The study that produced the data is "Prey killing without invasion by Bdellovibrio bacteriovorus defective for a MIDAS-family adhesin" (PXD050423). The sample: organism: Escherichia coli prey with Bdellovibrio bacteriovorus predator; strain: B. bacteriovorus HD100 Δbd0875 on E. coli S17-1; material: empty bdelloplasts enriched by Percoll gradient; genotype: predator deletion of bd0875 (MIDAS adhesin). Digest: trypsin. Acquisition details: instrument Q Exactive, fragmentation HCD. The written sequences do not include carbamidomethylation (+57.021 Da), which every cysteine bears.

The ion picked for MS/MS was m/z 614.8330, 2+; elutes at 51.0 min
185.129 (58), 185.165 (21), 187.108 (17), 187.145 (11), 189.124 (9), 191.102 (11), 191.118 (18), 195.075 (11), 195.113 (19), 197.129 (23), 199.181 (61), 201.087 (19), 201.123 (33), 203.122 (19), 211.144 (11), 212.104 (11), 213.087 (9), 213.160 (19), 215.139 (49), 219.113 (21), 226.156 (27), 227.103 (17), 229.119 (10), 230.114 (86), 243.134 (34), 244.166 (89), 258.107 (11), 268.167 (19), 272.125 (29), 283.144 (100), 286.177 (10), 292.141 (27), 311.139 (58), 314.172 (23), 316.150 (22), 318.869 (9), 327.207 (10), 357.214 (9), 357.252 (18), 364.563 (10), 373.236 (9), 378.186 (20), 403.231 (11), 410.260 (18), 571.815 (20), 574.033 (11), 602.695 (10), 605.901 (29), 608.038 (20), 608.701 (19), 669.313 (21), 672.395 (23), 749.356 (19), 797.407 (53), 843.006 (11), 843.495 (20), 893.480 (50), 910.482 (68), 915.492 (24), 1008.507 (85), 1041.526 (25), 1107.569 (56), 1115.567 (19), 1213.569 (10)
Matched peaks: y2+ at 244.17, y3+ at 357.25, y6+ at 672.40, y8+ at 915.49, y10+ at 1115.57, b2+ at 185.13, b3+ at 314.17, y2-H2O+ at 226.16, a3+ at 286.18
Peptide matches:
- IAEGWSVELPK (prob. 99%)
Precursor error: +1.2 ppm | Bond coverage: 6 of 10 | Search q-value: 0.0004 | Observed mass: 1227.651 Da | Cleavage: one end was not made by the enzyme | Residues the ladder does not order: G4-W5, S6-E8, P10-K11